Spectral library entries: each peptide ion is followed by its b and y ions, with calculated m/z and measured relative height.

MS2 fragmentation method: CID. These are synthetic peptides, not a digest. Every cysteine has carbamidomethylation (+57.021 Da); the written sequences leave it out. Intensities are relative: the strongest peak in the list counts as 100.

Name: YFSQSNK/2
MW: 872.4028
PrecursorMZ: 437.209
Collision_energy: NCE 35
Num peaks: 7
311.139 34 b2
348.188 3 y3
398.171 3 b3
476.246 3 y4
526.230 2 b4
563.278 100 y5
710.347 9 y6

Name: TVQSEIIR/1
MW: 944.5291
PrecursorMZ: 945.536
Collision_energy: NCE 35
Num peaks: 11
288.203 9 y2
329.182 10 b3
401.287 100 y3
416.214 12 b4
530.330 22 y4
545.257 54 b5
617.362 38 y5
658.341 58 b6
745.420 22 y6
771.425 20 b7
844.489 15 y7

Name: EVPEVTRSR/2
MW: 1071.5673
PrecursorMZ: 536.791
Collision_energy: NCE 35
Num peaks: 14
175.119 2 y1
262.151 2 y2
309.688 10 y5++
326.171 2 b3
374.209 1 y6++
406.219 2 b7++
422.735 100 y7++
472.270 48 y8++
519.300 6 y4
618.368 3 y5
747.411 1 y6
811.431 1 b7
844.464 8 y7
898.463 3 b8

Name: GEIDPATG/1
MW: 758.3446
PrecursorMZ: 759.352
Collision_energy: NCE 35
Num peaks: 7
345.177 42 y4
415.182 2 b4
460.204 12 y5
512.235 3 b5
573.288 5 y6
583.272 34 b6
684.320 100 b7

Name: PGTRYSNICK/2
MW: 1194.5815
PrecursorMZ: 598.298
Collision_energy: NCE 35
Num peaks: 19
307.143 41 y2
388.688 6 b7++
412.230 7 b4
420.228 6 y3
445.230 10 b8++
470.737 4 y7++
521.261 5 y8++
525.245 12 b9++
534.270 18 y4
549.772 11 y9++
575.294 14 b5
621.302 3 y5
662.326 6 b6
776.369 28 b7
784.366 6 y6
889.453 100 b8
940.467 1 y7
1049.483 15 b9
1098.536 2 y9

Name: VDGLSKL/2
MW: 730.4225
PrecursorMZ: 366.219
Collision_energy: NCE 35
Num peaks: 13
132.102 8 y1
215.103 50 b2
260.197 4 y2
272.124 5 b3
300.671 3 b6++
316.684 1 y6++
347.229 42 y3
385.208 6 b4
460.313 4 y4
472.240 1 b5
517.334 100 y5
600.335 10 b6
632.361 24 y6

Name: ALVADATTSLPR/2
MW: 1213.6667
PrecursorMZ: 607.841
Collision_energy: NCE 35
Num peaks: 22
175.119 3 y1
185.128 11 b2
272.172 100 y2
284.197 30 b3
355.234 19 b4
385.256 64 y3
470.261 19 b5
472.288 55 y4
515.780 56 y10++
541.298 29 b6
572.322 2 y11++
573.336 51 y5
642.346 23 b7
674.383 76 y6
743.393 17 b8
745.420 44 y7
830.425 30 b9
860.447 79 y8
931.484 90 y9
943.509 47 b10
1030.553 31 y10
1040.562 3 b11

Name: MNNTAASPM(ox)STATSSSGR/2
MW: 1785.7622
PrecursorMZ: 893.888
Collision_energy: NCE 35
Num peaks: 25
319.172 6 y3
360.134 5 b3
406.204 5 y4
427.204 4 y9++
461.181 3 b4
493.237 7 y5
532.218 5 b5
592.764 23 y12++
594.284 18 y6
603.255 9 b6
665.321 16 y7
690.288 16 b7
766.369 2 y8
771.347 12 y16++
787.340 14 b8
828.368 9 y17++
853.401 18 y9
1021.408 2 b10
1097.489 100 y11
1184.521 80 y12
1193.493 2 b12
1255.558 46 y13
1326.595 15 y14
1427.643 9 y15
1555.636 3 b16